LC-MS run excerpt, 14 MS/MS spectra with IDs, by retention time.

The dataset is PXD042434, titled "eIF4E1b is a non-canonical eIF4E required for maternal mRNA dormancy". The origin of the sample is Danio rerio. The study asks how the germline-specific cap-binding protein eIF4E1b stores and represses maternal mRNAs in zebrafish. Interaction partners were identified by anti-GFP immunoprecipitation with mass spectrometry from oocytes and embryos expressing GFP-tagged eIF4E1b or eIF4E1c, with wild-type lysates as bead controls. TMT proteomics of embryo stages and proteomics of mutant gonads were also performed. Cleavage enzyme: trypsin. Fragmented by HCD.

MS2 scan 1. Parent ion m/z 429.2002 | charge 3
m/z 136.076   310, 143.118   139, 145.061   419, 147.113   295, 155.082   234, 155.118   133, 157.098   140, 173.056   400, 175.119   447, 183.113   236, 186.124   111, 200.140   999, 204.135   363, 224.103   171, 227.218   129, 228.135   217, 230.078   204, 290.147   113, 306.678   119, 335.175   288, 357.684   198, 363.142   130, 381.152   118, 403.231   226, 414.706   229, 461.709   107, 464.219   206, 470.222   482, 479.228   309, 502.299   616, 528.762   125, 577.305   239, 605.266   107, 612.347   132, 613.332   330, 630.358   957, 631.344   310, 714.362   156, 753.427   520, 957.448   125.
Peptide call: DGGVENHLEMGK, probability 0.99
Mods: none; Formula: C52H84N16O20S; Source protein: DnaJ homolog subfamily C member 3 (dnajc3a, Q6P0U6)
Assigned peaks:
m/z 136.076   310 "unknown", 143.118   139 "unknown", 145.061   419 "a2", 147.113   295 "y1", 155.082   234 "unknown", 155.118   133 "unknown", 157.098   140 "unknown", 173.056   400 "b2", 175.119   447 "unknown", 183.113   236 "unknown", 186.124   111 "y2-H2O", 200.140   999 "unknown", 204.135   363 "y2", 224.103   171 "unknown", 227.218   129 "unknown", 228.135   217 "unknown", 230.078   204 "b3", 290.147   113 "unknown", 306.678   119 "unknown", 335.175   288 "y3", 357.684   198 "y6 2+", 363.142   130 "ENH-H2O internal", 381.152   118 "ENH internal", 403.231   226 "unknown", 414.706   229 "y7 2+", 461.709   107 "unknown", 464.219   206 "y4", 470.222   482 "y8-H2O 2+", 479.228   309 "y8 2+", 502.299   616 "unknown", 528.762   125 "y9 2+", 577.305   239 "y5", 605.266   107 "unknown", 612.347   132 "unknown", 613.332   330 "unknown", 630.358   957 "unknown", 631.344   310 "unknown", 714.362   156 "y6", 753.427   520 "unknown", 957.448   125 "y8".

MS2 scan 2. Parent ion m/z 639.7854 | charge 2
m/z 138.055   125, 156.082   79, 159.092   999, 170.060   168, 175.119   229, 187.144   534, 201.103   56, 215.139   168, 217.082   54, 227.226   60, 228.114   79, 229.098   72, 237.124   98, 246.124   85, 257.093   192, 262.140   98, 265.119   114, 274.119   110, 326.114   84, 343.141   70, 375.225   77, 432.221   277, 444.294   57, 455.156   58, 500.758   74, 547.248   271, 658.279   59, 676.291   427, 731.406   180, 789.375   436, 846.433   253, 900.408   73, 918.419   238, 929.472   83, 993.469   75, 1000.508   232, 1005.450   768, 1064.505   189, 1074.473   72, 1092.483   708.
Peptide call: WSSELEDQER, probability 0.99
Mods: none; Formula: C53H79N15O22; Source protein: Nucleoporin 62 like isoform X1 (nup62l, A0ACD6B5A8)
Assigned peaks:
m/z 138.055   125 "unknown", 156.082   79 "unknown", 159.092   999 "immonium W", 170.060   168 "unknown", 175.119   229 "y1", 187.144   534 "unknown", 201.103   56 "unknown", 215.139   168 "unknown", 217.082   54 "SE internal", 227.226   60 "unknown", 228.114   79 "unknown", 229.098   72 "unknown", 237.124   98 "unknown", 246.124   85 "a2", 257.093   192 "unknown", 262.140   98 "unknown", 265.119   114 "unknown", 274.119   110 "b2", 326.114   84 "unknown", 343.141   70 "b3-H2O", 375.225   77 "unknown", 432.221   277 "y3", 444.294   57 "unknown", 455.156   58 "unknown", 500.758   74 "unknown", 547.248   271 "y4", 658.279   59 "y5-H2O", 676.291   427 "y5", 731.406   180 "unknown", 789.375   436 "y6", 846.433   253 "unknown", 900.408   73 "y7-H2O", 918.419   238 "y7", 929.472   83 "unknown", 993.469   75 "unknown", 1000.508   232 "unknown", 1005.450   768 "y8", 1064.505   189 "unknown", 1074.473   72 "y9-H2O", 1092.483   708 "y9".

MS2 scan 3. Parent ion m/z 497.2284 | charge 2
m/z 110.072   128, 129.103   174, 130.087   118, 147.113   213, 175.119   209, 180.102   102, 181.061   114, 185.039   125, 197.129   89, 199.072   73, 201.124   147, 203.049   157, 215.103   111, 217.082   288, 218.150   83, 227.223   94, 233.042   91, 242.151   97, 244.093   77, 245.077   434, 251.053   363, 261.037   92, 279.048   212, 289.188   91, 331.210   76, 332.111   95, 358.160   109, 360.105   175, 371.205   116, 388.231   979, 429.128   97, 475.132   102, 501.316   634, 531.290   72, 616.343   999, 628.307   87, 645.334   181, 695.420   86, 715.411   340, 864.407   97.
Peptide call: EC[+45.9877]VDIGGVR, probability 0.90
Source protein: Lectin, mannose-binding 2 (lman2, A5PMC4)
Assigned peaks:
m/z 110.072   128 "unknown", 129.103   174 "unknown", 130.087   118 "unknown", 147.113   213 "unknown", 175.119   209 "y1", 180.102   102 "unknown", 181.061   114 "unknown", 185.039   125 "unknown", 197.129   89 "unknown", 199.072   73 "unknown", 201.124   147 "unknown", 203.049   157 "unknown", 215.103   111 "VD internal", 217.082   288 "unknown", 218.150   83 "unknown", 227.223   94 "unknown", 233.042   91 "unknown", 242.151   97 "unknown", 244.093   77 "unknown", 245.077   434 "unknown", 251.053   363 "a2", 261.037   92 "b2-H2O", 279.048   212 "b2", 289.188   91 "unknown", 331.210   76 "y3", 332.111   95 "unknown", 358.160   109 "unknown", 360.105   175 "b3-H2O", 371.205   116 "y4-NH3", 388.231   979 "y4", 429.128   97 "unknown", 475.132   102 "b4-H2O", 501.316   634 "y5", 531.290   72 "unknown", 616.343   999 "y6", 628.307   87 "unknown", 645.334   181 "unknown", 695.420   86 "unknown", 715.411   340 "y7", 864.407   97 "y8".
Likely co-fragmented peptide: DELQDEINNQAAK/3 at m/z 496.57, with 147.11 -> y1, 218.15 -> y2, 245.08 -> b2, 289.19 -> y3, 358.16 -> b3, 531.29 -> y5, 645.33 -> y6

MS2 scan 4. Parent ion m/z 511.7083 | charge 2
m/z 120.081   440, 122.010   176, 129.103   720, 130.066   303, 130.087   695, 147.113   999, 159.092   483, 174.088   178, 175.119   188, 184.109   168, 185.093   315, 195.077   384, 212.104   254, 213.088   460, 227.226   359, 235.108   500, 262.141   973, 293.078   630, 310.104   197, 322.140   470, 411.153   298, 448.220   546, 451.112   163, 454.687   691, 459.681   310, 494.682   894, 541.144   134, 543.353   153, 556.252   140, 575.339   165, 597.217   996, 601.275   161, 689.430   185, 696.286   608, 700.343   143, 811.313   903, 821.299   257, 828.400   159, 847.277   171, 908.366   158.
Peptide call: NPDVC[+45.9877]WDK, probability 0.90
Source protein: Cytochrome c oxidase subunit NDUFA4 (ndufa4a, Q7ZTT8)
Assigned peaks:
m/z 120.081   440 "unknown", 122.010   176 "unknown", 129.103   720 "y1-H2O", 130.066   303 "unknown", 130.087   695 "y1-NH3", 147.113   999 "y1", 159.092   483 "immonium W", 174.088   178 "unknown", 175.119   188 "unknown", 184.109   168 "a2", 185.093   315 "PD-CO internal", 195.077   384 "b2-NH3", 212.104   254 "b2", 213.088   460 "PD internal", 227.226   359 "unknown", 235.108   500 "unknown", 262.141   973 "y2", 293.078   630 "unknown", 310.104   197 "b3-NH3", 322.140   470 "unknown", 411.153   298 "unknown", 448.220   546 "y3", 451.112   163 "C[+45.9877]WD internal", 454.687   691 "y7 2+", 459.681   310 "unknown", 494.682   894 "unknown", 541.144   134 "unknown", 543.353   153 "unknown", 556.252   140 "unknown", 575.339   165 "unknown", 597.217   996 "y4", 601.275   161 "unknown", 689.430   185 "unknown", 696.286   608 "y5", 700.343   143 "unknown", 811.313   903 "y6", 821.299   257 "unknown", 828.400   159 "unknown", 847.277   171 "unknown", 908.366   158 "y7".

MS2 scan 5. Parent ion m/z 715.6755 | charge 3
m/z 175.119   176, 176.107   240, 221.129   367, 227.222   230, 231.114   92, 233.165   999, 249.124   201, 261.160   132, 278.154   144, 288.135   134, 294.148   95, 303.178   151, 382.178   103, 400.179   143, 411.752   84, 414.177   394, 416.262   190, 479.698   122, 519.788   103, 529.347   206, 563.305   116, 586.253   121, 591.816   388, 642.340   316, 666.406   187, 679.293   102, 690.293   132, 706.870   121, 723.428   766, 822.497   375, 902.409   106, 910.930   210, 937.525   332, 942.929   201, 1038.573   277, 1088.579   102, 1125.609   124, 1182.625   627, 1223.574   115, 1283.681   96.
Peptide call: RM(ox)EQEHMVNWVEQSVVK, probability 0.90
Mods: oxidation on M2; Formula: C91H145N27O29S2; Source protein: ATP synthase subunit b (atp5pb, Q5XJJ3)
Assigned peaks:
m/z 175.119   176 "unknown", 176.107   240 "unknown", 221.129   367 "unknown", 227.222   230 "unknown", 231.114   92 "unknown", 233.165   999 "unknown", 249.124   201 "unknown", 261.160   132 "unknown", 278.154   144 "unknown", 288.135   134 "unknown", 294.148   95 "unknown", 303.178   151 "unknown", 382.178   103 "unknown", 400.179   143 "unknown", 411.752   84 "unknown", 414.177   394 "b6 2+", 416.262   190 "unknown", 479.698   122 "b7 2+", 519.788   103 "unknown", 529.347   206 "unknown", 563.305   116 "unknown", 586.253   121 "b9 2+", 591.816   388 "unknown", 642.340   316 "unknown", 666.406   187 "unknown", 679.293   102 "b10 2+", 690.293   132 "b5", 706.870   121 "unknown", 723.428   766 "unknown", 822.497   375 "unknown", 902.409   106 "unknown", 910.930   210 "unknown", 937.525   332 "unknown", 942.929   201 "unknown", 1038.573   277 "unknown", 1088.579   102 "y9", 1125.609   124 "unknown", 1182.625   627 "unknown", 1223.574   115 "unknown", 1283.681   96 "unknown".

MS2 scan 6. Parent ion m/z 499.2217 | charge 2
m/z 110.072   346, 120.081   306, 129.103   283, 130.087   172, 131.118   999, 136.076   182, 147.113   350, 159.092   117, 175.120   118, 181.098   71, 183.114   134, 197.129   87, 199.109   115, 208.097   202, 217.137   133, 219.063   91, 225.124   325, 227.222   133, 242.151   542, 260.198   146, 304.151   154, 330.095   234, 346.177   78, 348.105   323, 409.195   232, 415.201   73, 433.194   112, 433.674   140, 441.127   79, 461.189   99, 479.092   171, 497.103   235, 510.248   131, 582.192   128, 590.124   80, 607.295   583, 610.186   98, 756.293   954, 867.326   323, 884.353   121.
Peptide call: LQC[+45.9877]PTC[+45.9877]IK, probability 0.90
Source protein: Methionine aminopeptidase 1 (metap1, Q4QRK0)
Assigned peaks:
m/z 110.072   346 "unknown", 120.081   306 "unknown", 129.103   283 "y1-H2O", 130.087   172 "y1-NH3", 131.118   999 "unknown", 136.076   182 "unknown", 147.113   350 "y1", 159.092   117 "unknown", 175.120   118 "unknown", 181.098   71 "PT-H2O internal", 183.114   134 "unknown", 197.129   87 "unknown", 199.109   115 "PT internal", 208.097   202 "unknown", 217.137   133 "unknown", 219.063   91 "unknown", 225.124   325 "b2-NH3", 227.222   133 "unknown", 242.151   542 "b2", 260.198   146 "y2", 304.151   154 "y5 2+", 330.095   234 "C[+45.9877]PT-H2O internal", 346.177   78 "unknown", 348.105   323 "C[+45.9877]PT internal", 409.195   232 "y3", 415.201   73 "unknown", 433.194   112 "unknown", 433.674   140 "y7-H2O 2+", 441.127   79 "unknown", 461.189   99 "PTC[+45.9877]I internal", 479.092   171 "unknown", 497.103   235 "C[+45.9877]PTC[+45.9877] internal", 510.248   131 "y4", 582.192   128 "unknown", 590.124   80 "unknown", 607.295   583 "y5", 610.186   98 "unknown", 756.293   954 "y6", 867.326   323 "y7-NH3", 884.353   121 "y7".

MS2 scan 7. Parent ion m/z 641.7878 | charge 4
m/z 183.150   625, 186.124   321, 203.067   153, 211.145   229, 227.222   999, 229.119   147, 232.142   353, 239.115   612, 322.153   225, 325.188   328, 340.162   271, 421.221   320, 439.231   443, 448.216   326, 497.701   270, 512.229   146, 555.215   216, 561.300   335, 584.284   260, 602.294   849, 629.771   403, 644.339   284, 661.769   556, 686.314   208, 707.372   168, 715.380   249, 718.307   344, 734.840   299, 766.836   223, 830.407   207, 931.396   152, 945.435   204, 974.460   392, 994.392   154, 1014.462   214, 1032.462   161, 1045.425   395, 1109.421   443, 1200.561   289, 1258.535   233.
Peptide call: THTVYIDDSPINVDC[+45.9877]HM[+15.9949]ISEGR, probability 0.90
Source protein: Microfibril-associated glycoprotein 4-like (LOC100334800, A0A2R8PYX8)
Assigned peaks:
m/z 183.150   625 "PI-CO internal", 186.124   321 "unknown", 203.067   153 "DS internal", 211.145   229 "PI internal", 227.222   999 "unknown", 229.119   147 "ID internal", 232.142   353 "y2", 239.115   612 "b2", 322.153   225 "b3-H2O", 325.188   328 "PIN internal", 340.162   271 "b3", 421.221   320 "b4-H2O", 439.231   443 "b4", 448.216   326 "y4", 497.701   270 "y8 2+", 512.229   146 "unknown", 555.215   216 "y9 2+", 561.300   335 "y5", 584.284   260 "b5-H2O", 602.294   849 "b5", 629.771   403 "y11-CH4SO 2+", 644.339   284 "y6-CH4SO", 661.769   556 "y11 2+", 686.314   208 "y12-CH4SO 2+", 707.372   168 "unknown", 715.380   249 "b6", 718.307   344 "y12 2+", 734.840   299 "y13-CH4SO 2+", 766.836   223 "y13 2+", 830.407   207 "b7", 931.396   152 "unknown", 945.435   204 "b8", 974.460   392 "unknown", 994.392   154 "y8", 1014.462   214 "b9-H2O", 1032.462   161 "b9", 1045.425   395 "y9-CH4SO", 1109.421   443 "y9", 1200.561   289 "unknown", 1258.535   233 "y11-CH4SO".

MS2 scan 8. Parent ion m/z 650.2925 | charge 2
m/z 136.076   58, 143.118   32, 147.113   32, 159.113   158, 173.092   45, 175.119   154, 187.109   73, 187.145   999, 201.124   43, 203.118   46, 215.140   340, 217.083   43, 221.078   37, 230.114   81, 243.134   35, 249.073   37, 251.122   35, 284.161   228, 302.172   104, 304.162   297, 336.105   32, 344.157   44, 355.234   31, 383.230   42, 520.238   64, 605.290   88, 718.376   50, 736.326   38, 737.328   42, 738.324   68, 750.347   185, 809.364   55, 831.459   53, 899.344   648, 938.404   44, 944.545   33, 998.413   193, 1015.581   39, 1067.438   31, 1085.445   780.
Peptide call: TLSVC[+45.9877]VMTDER, probability 0.90
Source protein: Polyadenylate-binding protein 1-like isoform X1 (pabpc1l, A0AC58G6B4)
Assigned peaks:
m/z 136.076   58 "unknown", 143.118   32 "unknown", 147.113   32 "unknown", 159.113   158 "SV-CO internal", 173.092   45 "unknown", 175.119   154 "y1", 187.109   73 "SV internal", 187.145   999 "a2", 201.124   43 "LS internal", 203.118   46 "unknown", 215.140   340 "b2", 217.083   43 "TD internal", 221.078   37 "VC[+45.9877]-CO internal", 230.114   81 "unknown", 243.134   35 "unknown", 249.073   37 "VC[+45.9877] internal", 251.122   35 "unknown", 284.161   228 "b3-H2O", 302.172   104 "b3", 304.162   297 "y2", 336.105   32 "SVC[+45.9877] internal", 344.157   44 "unknown", 355.234   31 "unknown", 383.230   42 "b4-H2O", 520.238   64 "y4", 605.290   88 "unknown", 718.376   50 "unknown", 736.326   38 "unknown", 737.328   42 "unknown", 738.324   68 "unknown", 750.347   185 "y6", 809.364   55 "unknown", 831.459   53 "unknown", 899.344   648 "y7", 938.404   44 "unknown", 944.545   33 "unknown", 998.413   193 "y8", 1015.581   39 "unknown", 1067.438   31 "y9-H2O", 1085.445   780 "y9".

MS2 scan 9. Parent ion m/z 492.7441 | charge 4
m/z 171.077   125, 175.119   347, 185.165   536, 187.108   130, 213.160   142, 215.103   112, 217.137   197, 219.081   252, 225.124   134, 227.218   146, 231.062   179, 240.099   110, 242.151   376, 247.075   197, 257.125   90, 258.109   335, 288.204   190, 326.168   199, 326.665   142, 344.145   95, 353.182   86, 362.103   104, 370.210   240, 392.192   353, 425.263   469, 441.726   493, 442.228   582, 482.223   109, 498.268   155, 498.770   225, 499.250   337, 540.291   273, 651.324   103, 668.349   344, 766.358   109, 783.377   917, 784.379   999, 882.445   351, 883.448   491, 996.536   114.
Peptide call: LQQELDDMLVDQDHLR, probability 0.99
Mods: none; Formula: C82H134N24O30S; Source protein: Myosin-9 isoform X1 (myh9b, A0AC58J082)
Assigned peaks:
m/z 171.077   125 "unknown", 175.119   347 "y1", 185.165   536 "LV-CO internal", 187.108   130 "VD-CO internal", 213.160   142 "LV internal", 215.103   112 "VD internal", 217.137   197 "unknown", 219.081   252 "DM-CO internal", 225.124   134 "b2-NH3", 227.218   146 "unknown", 231.062   179 "DD internal", 240.099   110 "QE-H2O internal", 242.151   376 "b2", 247.075   197 "DM internal", 257.125   90 "QQ internal", 258.109   335 "QE internal", 288.204   190 "y2", 326.168   199 "y5-NH3 2+", 326.665   142 "unknown", 344.145   95 "LDD internal", 353.182   86 "b3-NH3", 362.103   104 "DDM internal", 370.210   240 "b3", 392.192   353 "y6 2+", 425.263   469 "y3", 441.726   493 "y7 2+", 442.228   582 "unknown", 482.223   109 "b4-NH3", 498.268   155 "y8 2+", 498.770   225 "unknown", 499.250   337 "b4", 540.291   273 "y4", 651.324   103 "y5-NH3", 668.349   344 "y5", 766.358   109 "unknown", 783.377   917 "y6", 784.379   999 "unknown", 882.445   351 "y7", 883.448   491 "unknown", 996.536   114 "unknown".

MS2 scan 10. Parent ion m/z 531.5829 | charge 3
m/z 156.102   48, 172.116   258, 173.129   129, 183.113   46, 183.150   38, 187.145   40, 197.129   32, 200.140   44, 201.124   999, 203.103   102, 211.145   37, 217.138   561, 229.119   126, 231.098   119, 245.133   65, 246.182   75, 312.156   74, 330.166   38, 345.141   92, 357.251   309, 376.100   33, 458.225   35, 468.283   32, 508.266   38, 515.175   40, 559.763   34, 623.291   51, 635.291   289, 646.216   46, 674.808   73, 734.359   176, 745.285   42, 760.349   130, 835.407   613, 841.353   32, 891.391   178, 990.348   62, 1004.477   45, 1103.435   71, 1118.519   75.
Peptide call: MLTENIMHDC[+45.9877]IVK, probability 0.90
Source protein: Eukaryotic translation initiation factor 4 gamma 1-like isoform X1 (eif4g1b, A0AC58HE06)
Assigned peaks:
m/z 156.102   48 "unknown", 172.116   258 "unknown", 173.129   129 "unknown", 183.113   46 "unknown", 183.150   38 "unknown", 187.145   40 "unknown", 197.129   32 "unknown", 200.140   44 "unknown", 201.124   999 "unknown", 203.103   102 "unknown", 211.145   37 "unknown", 217.138   561 "a2", 229.119   126 "unknown", 231.098   119 "unknown", 245.133   65 "b2", 246.182   75 "y2", 312.156   74 "unknown", 330.166   38 "unknown", 345.141   92 "TEN internal", 357.251   309 "unknown", 376.100   33 "unknown", 458.225   35 "LTEN internal", 468.283   32 "unknown", 508.266   38 "y4", 515.175   40 "HDC[+45.9877]I internal", 559.763   34 "y9 2+", 623.291   51 "y5", 635.291   289 "unknown", 646.216   46 "unknown", 674.808   73 "y11 2+", 734.359   176 "unknown", 745.285   42 "unknown", 760.349   130 "y6", 835.407   613 "unknown", 841.353   32 "unknown", 891.391   178 "y7", 990.348   62 "unknown", 1004.477   45 "y8", 1103.435   71 "unknown", 1118.519   75 "y9".

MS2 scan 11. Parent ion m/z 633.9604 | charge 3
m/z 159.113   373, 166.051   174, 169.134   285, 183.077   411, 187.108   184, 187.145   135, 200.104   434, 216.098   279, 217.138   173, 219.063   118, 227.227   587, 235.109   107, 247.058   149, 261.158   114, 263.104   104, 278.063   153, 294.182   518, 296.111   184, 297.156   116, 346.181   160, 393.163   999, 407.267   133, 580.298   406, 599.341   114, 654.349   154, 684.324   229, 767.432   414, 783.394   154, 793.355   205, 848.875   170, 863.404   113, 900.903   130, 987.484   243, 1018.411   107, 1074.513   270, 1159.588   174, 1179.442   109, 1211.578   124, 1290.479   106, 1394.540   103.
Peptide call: VSQMENHSGFVC[+45.9877]QIFK, probability 0.90
Source protein: A kinase (PRKA) anchor protein 8-like (akap8l, A0A0H2UKW6)
Assigned peaks:
m/z 159.113   373 "a2", 166.051   174 "unknown", 169.134   285 "unknown", 183.077   411 "unknown", 187.108   184 "b2", 187.145   135 "unknown", 200.104   434 "unknown", 216.098   279 "unknown", 217.138   173 "unknown", 219.063   118 "unknown", 227.227   587 "unknown", 235.109   107 "unknown", 247.058   149 "unknown", 261.158   114 "unknown", 263.104   104 "unknown", 278.063   153 "unknown", 294.182   518 "y2", 296.111   184 "unknown", 297.156   116 "b3-H2O", 346.181   160 "unknown", 393.163   999 "unknown", 407.267   133 "y3", 580.298   406 "unknown", 599.341   114 "unknown", 654.349   154 "unknown", 684.324   229 "y5", 767.432   414 "unknown", 783.394   154 "y6", 793.355   205 "y13 2+", 848.875   170 "y14-NH3 2+", 863.404   113 "unknown", 900.903   130 "y15 2+", 987.484   243 "y8", 1018.411   107 "unknown", 1074.513   270 "y9", 1159.588   174 "unknown", 1179.442   109 "unknown", 1211.578   124 "y10", 1290.479   106 "unknown", 1394.540   103 "unknown".

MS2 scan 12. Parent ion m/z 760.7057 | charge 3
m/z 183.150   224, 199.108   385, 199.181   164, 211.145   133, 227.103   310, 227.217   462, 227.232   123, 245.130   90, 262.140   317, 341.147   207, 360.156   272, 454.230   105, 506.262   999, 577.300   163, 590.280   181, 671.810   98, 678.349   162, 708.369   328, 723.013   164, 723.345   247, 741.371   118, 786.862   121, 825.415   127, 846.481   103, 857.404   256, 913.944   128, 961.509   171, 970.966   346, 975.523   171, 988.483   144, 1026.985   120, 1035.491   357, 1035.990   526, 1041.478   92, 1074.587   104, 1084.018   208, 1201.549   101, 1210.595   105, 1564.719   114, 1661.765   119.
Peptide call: LPENIMRPEPDYFTAPFDK, probability 0.99
Mods: none; Formula: C105H154N24O31S; Source protein: Anoctamin (ano5b, A0A8M2BGR8)
Assigned peaks:
m/z 183.150   224 "a2", 199.108   385 "PE-CO internal", 199.181   164 "unknown", 211.145   133 "b2", 227.103   310 "PE internal", 227.217   462 "unknown", 227.232   123 "unknown", 245.130   90 "IM internal", 262.140   317 "y2", 341.147   207 "PEN internal", 360.156   272 "PFD internal", 454.230   105 "b4", 506.262   999 "y4", 577.300   163 "y5", 590.280   181 "unknown", 671.810   98 "unknown", 678.349   162 "y6", 708.369   328 "unknown", 723.013   164 "y18 3+", 723.345   247 "y18 3+ isotope", 741.371   118 "PENIMR internal", 786.862   121 "unknown", 825.415   127 "y7", 846.481   103 "unknown", 857.404   256 "y14 2+", 913.944   128 "y15 2+", 961.509   171 "unknown", 970.966   346 "y16 2+", 975.523   171 "unknown", 988.483   144 "y8", 1026.985   120 "y17-NH3 2+", 1035.491   357 "y17 2+", 1035.990   526 "y17 2+ isotope", 1041.478   92 "unknown", 1074.587   104 "unknown", 1084.018   208 "y18 2+", 1201.549   101 "unknown", 1210.595   105 "unknown", 1564.719   114 "unknown", 1661.765   119 "unknown".

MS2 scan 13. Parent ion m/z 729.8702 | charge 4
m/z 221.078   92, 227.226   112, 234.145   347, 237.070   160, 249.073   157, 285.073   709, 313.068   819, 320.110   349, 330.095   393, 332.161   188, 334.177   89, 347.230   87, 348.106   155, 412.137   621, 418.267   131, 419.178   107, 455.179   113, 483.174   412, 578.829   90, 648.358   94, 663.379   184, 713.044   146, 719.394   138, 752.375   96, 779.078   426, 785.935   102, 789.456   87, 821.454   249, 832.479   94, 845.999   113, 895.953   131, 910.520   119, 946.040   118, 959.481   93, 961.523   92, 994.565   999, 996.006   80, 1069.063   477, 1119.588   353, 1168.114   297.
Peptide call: YC[+45.9877]VAVPTC[+45.9877]PAELLRPIHEIATEAISK, probability 0.90
Assigned peaks:
m/z 221.078   92 "C[+45.9877]V-CO internal", 227.226   112 "unknown", 234.145   347 "y2", 237.070   160 "unknown", 249.073   157 "C[+45.9877]V internal", 285.073   709 "a2", 313.068   819 "b2", 320.110   349 "C[+45.9877]VA internal", 330.095   393 "PTC[+45.9877]-H2O internal", 332.161   188 "unknown", 334.177   89 "unknown", 347.230   87 "y3", 348.106   155 "PTC[+45.9877] internal", 412.137   621 "b3", 418.267   131 "y4", 419.178   107 "C[+45.9877]VAV internal", 455.179   113 "a4", 483.174   412 "b4", 578.829   90 "unknown", 648.358   94 "y6", 663.379   184 "y18 3+", 713.044   146 "y19 3+", 719.394   138 "y7", 752.375   96 "unknown", 779.078   426 "y21 3+", 785.935   102 "unknown", 789.456   87 "y14 2+", 821.454   249 "unknown", 832.479   94 "y8", 845.999   113 "y15 2+", 895.953   131 "unknown", 910.520   119 "y16 2+", 946.040   118 "y17 2+", 959.481   93 "unknown", 961.523   92 "y9", 994.565   999 "y18 2+", 996.006   80 "unknown", 1069.063   477 "y19 2+", 1119.588   353 "y20 2+", 1168.114   297 "y21 2+".

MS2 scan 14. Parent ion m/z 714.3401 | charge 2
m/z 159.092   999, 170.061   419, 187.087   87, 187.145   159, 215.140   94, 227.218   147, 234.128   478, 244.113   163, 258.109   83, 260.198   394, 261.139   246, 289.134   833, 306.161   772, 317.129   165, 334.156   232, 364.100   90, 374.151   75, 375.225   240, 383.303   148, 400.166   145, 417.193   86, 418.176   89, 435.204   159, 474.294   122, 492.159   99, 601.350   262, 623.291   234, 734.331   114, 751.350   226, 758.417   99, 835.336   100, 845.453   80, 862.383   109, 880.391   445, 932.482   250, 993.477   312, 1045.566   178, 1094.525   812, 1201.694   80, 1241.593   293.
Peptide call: WFTLEQC[+45.9877]VDLK, probability 0.90
Source protein: F-box only protein 50 (nccrp1, Q568V3)
Assigned peaks:
m/z 159.092   999 "immonium W", 170.061   419 "unknown", 187.087   87 "unknown", 187.145   159 "TL-CO internal", 215.140   94 "TL internal", 227.218   147 "unknown", 234.128   478 "unknown", 244.113   163 "unknown", 258.109   83 "EQ internal", 260.198   394 "y2", 261.139   246 "unknown", 289.134   833 "unknown", 306.161   772 "a2", 317.129   165 "unknown", 334.156   232 "b2", 364.100   90 "C[+45.9877]VD internal", 374.151   75 "unknown", 375.225   240 "y3", 383.303   148 "unknown", 400.166   145 "unknown", 417.193   86 "b3-H2O", 418.176   89 "unknown", 435.204   159 "b3", 474.294   122 "y4", 492.159   99 "QC[+45.9877]VD internal", 601.350   262 "unknown", 623.291   234 "y5", 734.331   114 "unknown", 751.350   226 "y6", 758.417   99 "unknown", 835.336   100 "unknown", 845.453   80 "unknown", 862.383   109 "y7-H2O", 880.391   445 "y7", 932.482   250 "unknown", 993.477   312 "y8", 1045.566   178 "unknown", 1094.525   812 "y9", 1201.694   80 "unknown", 1241.593   293 "y10".